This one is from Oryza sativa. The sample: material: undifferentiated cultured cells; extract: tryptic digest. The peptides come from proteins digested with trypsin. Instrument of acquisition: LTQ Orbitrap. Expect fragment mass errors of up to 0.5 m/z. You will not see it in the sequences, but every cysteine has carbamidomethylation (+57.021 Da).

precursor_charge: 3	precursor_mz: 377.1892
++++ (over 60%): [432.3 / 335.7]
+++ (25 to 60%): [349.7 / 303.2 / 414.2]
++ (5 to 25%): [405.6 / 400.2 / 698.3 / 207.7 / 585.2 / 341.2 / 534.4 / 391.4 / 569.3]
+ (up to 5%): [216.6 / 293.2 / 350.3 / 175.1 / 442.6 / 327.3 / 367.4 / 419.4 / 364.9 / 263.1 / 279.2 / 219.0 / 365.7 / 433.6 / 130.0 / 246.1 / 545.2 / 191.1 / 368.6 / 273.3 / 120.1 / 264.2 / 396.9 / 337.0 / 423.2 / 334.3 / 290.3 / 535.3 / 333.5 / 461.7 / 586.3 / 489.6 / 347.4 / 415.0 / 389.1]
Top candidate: FHNWLEGAR
P(correct): 99%
Modified residues: none
Error: -0.6 ppm
Bond coverage: 5 of 8
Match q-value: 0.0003
Measured neutral mass: 1128.546 Da
Ions assigned:
175.1 y1
207.7 y4-H2O(2+)
216.6 y4(2+)
246.1 y2
293.2 b4(2+)
303.2 y3
349.7 b5(2+)
405.6 b6-H2O(2+) or b6-NH3(2+)
414.2 b6(2+)
432.3 y4
442.6 b7(2+)
545.2 y5
585.2 b4
586.3 b4 M+1
698.3 b5